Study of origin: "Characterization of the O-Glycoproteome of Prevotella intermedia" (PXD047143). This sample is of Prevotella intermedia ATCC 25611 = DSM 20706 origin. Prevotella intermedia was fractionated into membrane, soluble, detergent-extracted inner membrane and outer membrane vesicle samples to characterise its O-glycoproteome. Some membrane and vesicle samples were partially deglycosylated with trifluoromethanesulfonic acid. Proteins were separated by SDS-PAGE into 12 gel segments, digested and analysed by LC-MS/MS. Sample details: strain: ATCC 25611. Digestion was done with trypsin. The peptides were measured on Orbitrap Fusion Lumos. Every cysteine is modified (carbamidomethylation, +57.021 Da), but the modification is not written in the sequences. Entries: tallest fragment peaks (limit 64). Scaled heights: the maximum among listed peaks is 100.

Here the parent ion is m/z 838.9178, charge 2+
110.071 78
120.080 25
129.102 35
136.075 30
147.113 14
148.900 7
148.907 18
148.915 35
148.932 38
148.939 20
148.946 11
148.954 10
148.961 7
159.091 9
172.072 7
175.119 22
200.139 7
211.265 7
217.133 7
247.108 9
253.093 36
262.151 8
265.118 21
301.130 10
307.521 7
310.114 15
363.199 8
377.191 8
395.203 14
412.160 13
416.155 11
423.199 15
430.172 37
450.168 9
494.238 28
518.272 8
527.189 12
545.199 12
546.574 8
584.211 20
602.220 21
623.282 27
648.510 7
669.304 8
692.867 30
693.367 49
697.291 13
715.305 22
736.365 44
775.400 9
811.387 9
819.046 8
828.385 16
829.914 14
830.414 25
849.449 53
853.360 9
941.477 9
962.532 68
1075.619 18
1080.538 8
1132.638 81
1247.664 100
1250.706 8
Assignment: EYHDGLLLIEMSTR (almost certain)
Mods: none
Molecular formula: C73H117N19O24S
Explained intensity: 71%
Cleavages seen: 11 of 13
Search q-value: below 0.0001
Labelled peaks:
110.071 78 imm(H)
120.080 25 unassigned
129.102 35 unassigned
136.075 30 imm(Y)
147.113 14 unassigned
148.900 7 unassigned
148.907 18 unassigned
148.915 35 unassigned
148.932 38 unassigned
148.939 20 unassigned
148.946 11 unassigned
148.954 10 unassigned
148.961 7 unassigned
159.091 9 unassigned
172.072 7 unassigned
175.119 22 y1
200.139 7 unassigned
211.265 7 unassigned
217.133 7 unassigned
247.108 9 unassigned
253.093 36 int(HD)
262.151 8 unassigned
265.118 21 a2
301.130 10 int(YH)
307.521 7 unassigned
310.114 15 int(HDG)
363.199 8 y3
377.191 8 unassigned
395.203 14 unassigned
412.160 13 b3-H2O
416.155 11 int(YHD)
423.199 15 int(HDGL)
430.172 37 b3
450.168 9 unassigned
494.238 28 y4
518.272 8 unassigned
527.189 12 b4-H2O
545.199 12 b4
546.574 8 unassigned
584.211 20 b5-H2O
602.220 21 b5
623.282 27 y5
648.510 7 unassigned
669.304 8 unassigned
692.867 30 y12++
693.367 49 y12++ M+1
697.291 13 b6-H2O
715.305 22 b6
736.365 44 y6
775.400 9 unassigned
811.387 9 unassigned
819.046 8 unassigned
828.385 16 b7
829.914 14 precursor-H2O++
830.414 25 precursor-H2O++ M+1
849.449 53 y7
853.360 9 unassigned
941.477 9 b8
962.532 68 y8
1075.619 18 y9
1080.538 8 unassigned
1132.638 81 y10
1247.664 100 y11
1250.706 8 unassigned